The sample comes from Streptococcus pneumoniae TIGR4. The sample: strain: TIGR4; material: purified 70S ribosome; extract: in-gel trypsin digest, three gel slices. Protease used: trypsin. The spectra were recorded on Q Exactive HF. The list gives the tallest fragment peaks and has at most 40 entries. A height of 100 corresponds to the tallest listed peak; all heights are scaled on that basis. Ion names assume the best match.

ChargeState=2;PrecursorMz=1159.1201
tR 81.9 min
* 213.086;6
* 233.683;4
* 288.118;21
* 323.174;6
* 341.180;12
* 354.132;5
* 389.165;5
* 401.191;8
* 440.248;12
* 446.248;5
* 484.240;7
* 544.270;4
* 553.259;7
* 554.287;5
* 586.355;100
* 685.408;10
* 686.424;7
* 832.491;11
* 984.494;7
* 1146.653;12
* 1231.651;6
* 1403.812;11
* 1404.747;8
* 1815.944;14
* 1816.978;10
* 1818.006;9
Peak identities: 586.355 -> y6+, 832.491 -> y8+, 1146.653 -> y11+, 288.118 -> b3+, 484.240 -> b5-H2O+, 213.086 -> PD internal, 341.180 -> VPGS internal, 440.248 -> PGSVV internal
Possible peptides:
* TGELTPDSLGTVTNVFVPGSVVK (prob. 60%)